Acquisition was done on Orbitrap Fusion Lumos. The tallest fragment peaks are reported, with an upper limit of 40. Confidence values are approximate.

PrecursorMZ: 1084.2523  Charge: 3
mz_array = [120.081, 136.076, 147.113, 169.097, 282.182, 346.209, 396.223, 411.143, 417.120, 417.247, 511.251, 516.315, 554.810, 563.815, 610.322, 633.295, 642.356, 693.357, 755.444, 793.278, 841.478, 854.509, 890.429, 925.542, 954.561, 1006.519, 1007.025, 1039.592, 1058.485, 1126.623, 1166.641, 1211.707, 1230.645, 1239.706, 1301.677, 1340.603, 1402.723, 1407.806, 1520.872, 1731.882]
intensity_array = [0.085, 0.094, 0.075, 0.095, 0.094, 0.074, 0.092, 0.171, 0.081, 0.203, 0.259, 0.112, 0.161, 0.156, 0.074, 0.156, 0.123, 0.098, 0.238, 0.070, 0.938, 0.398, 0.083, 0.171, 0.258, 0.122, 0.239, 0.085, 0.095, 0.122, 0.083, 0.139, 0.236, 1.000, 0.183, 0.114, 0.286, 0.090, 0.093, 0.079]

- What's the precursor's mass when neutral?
  3249.735 Da [(m/z − 1.00728) × 3].

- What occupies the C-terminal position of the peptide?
  Lysine (K)

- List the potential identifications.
  RGTEVVLVANSLPALNDVTAM[Oxidation]ELPDIVAGAAK (confident, 99%)

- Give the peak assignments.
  {"y1": 147.11, "y4": 346.21, "y5": 417.25, "y6": 516.32, "y9": 841.48, "y10": 954.56, "y12": 1230.65, "y13": 1301.68, "y14": 1402.72, "y20 2+": 1006.52, "b6": 642.36, "b7": 755.44, "b8": 854.51, "b9": 925.54, "b10": 1039.59, "b11": 1126.62, "b11 2+": 563.82, "b12": 1239.71, "b14": 1407.81, "b15": 1520.87, "y12-CH4SO": 1166.64, "y14-NH3 2+": 693.36, "b11-H2O 2+": 554.81, "a12": 1211.71, "internal-PA": 169.10, "internal-LPA": 282.18, "internal-PALN": 396.22, "internal-PALND": 511.25, "internal-PALNDV": 610.32, "y20 2+ isotope": 1007.03}